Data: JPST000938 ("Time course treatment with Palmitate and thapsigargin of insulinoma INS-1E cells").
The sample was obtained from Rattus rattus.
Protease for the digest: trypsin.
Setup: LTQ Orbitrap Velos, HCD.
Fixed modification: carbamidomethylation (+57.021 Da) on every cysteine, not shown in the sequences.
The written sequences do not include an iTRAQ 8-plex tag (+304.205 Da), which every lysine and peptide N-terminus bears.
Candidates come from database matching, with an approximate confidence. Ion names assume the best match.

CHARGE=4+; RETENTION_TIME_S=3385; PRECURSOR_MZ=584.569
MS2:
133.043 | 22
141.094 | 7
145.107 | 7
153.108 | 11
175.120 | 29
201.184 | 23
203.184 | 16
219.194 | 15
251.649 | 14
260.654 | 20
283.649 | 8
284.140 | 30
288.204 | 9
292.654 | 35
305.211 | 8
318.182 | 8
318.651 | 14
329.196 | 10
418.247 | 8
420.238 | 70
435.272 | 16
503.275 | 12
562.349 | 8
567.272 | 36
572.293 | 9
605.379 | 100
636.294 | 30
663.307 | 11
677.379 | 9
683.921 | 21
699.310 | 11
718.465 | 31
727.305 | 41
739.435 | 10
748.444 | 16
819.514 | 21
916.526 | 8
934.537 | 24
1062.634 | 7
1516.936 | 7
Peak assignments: 605.379: y5, 420.238: b1, 727.305: b3, 567.272: b2, 718.465: y6, 175.120: y1, 934.537: y8, 133.043: imm C(cam), 819.514: y7, 683.921: y9 2+, 748.444: y10 2+, 435.272: y3, 503.275: b2-CH4SO, 663.307: b3-CH4SO, 699.310: a3, 739.435: y10-H2O 2+, 288.204: y2, 677.379: internal EKD, 418.247: y3-NH3, 916.526: y8-H2O, 562.349: internal EK, 318.182: internal GLF, 305.211: whole tag
Likeliest peptide: DM[Oxidation]CLEKDTLGLFLR
Estimated probability: 0.99
Competing matches: n/a
PTMs: oxidation on M2
Formula: C88[13C]14H171N25[15N]2O30S2
Calculated mass: 2334.2537 Da
Intensity explained: 67%
Bond coverage: 12 of 13
Observed mass: 2334.247 Da